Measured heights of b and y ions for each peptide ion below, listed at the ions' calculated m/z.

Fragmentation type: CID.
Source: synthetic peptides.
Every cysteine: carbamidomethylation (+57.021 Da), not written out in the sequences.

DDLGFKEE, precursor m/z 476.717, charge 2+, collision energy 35
(148.060 0.03) <y1+>
(231.061 0.16) <b2+>
(276.637 0.01) <y4++>
(277.103 0.03) <y2+>
(344.145 0.25) <b3+>
(361.690 0.17) <y6++>
(401.167 0.16) <b4+>
(403.190 0.02) <b7++>
(405.198 0.33) <y3+>
(419.203 0.01) <y7++>
(548.235 0.22) <b5+>
(552.266 0.32) <y4+>
(609.288 1.00) <y5+>
(676.330 0.03) <b6+>
(722.372 0.33) <y6+>
(805.373 0.13) <b7+>

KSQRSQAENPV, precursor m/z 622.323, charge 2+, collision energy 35
(215.139 0.75) <y2+>
(216.134 0.19) <b2+>
(329.182 0.25) <y3+>
(458.225 0.12) <y4+>
(500.294 0.19) <b4+>
(515.257 0.81) <b9++>
(563.784 1.00) <b10++>
(587.326 0.31) <b5+>
(657.320 0.06) <y6+>
(786.422 0.12) <b7+>
(915.464 0.38) <b8+>
(1029.507 0.88) <b9+>
(1115.544 0.25) <y10+>

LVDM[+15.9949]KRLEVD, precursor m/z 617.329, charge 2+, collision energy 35
(213.160 0.08) <b2+>
(233.113 0.04) <y2+>
(328.187 0.08) <b3+>
(362.156 0.06) <y3+>
(380.213 0.02) <b6++>
(453.739 0.24) <y7++>
(475.240 0.06) <y4+>
(501.276 0.31) <b8++>
(511.253 0.45) <y8++>
(550.810 1.00) <b9++>
(560.787 0.27) <y9++>
(603.317 0.12) <b5+>
(631.341 0.12) <y5+>
(759.436 0.12) <y6+>
(872.502 0.06) <b7+>
(906.471 0.08) <y7+>
(1001.545 0.06) <b8+>
(1021.498 0.14) <y8+>

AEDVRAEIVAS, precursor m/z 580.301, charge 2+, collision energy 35
(177.087 0.03) <y2+>
(201.087 0.02) <b2+>
(276.155 0.04) <y3+>
(316.114 0.16) <b3+>
(386.185 0.02) <b7++>
(389.239 0.03) <y4+>
(415.182 0.28) <b4+>
(442.727 0.03) <b8++>
(480.261 0.05) <y9++>
(492.261 0.40) <b9++>
(518.282 0.08) <y5+>
(527.780 1.00) <b10++>
(544.783 0.06) <y10++>
(571.283 0.68) <b5+>
(589.319 0.01) <y6+>
(642.321 0.04) <b6+>
(745.420 0.02) <y7+>
(771.363 0.05) <b7+>
(844.489 0.01) <y8+>
(884.447 0.16) <b8+>
(959.516 0.02) <y9+>
(983.516 0.25) <b9+>
(1054.553 0.01) <b10+>

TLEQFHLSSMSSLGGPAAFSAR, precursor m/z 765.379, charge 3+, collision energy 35
(333.188 0.04) <y3+>
(360.195 0.09) <y7++>
(388.706 0.03) <y8++>
(417.217 0.01) <y9++>
(473.759 0.02) <y10++>
(480.257 0.14) <y4+>
(517.275 0.02) <y11++>
(551.294 0.08) <y5+>
(560.791 0.03) <y12++>
(587.782 0.01) <b10++>
(622.331 0.05) <y6+>
(626.311 0.01) <y13++>
(631.298 0.03) <b11++>
(669.827 0.04) <y14++>
(674.814 0.10) <b12++>
(713.343 0.30) <y15++>
(719.383 0.40) <y7+>
(731.356 0.50) <b13++>
(756.367 0.02) <b6+>
(776.405 0.42) <y8+>
(788.377 0.22) <b15++>
(833.426 1.00) <y9+>
(869.452 0.02) <b7+>
(872.422 0.05) <b17++>
(907.941 0.15) <b18++>
(911.949 0.01) <y18++>
(946.510 0.06) <y10+>
(956.484 0.02) <b8+>
(981.475 0.07) <b19++>
(1024.991 0.05) <b20++>
(1033.542 0.03) <y11+>
(1040.500 0.04) <y20++>
(1060.510 0.03) <b21++>
(1120.575 0.02) <y12+>
(1174.556 0.02) <b10+>
(1348.620 0.02) <b12+>
(1518.726 0.02) <b14+>
(1575.747 0.03) <b15+>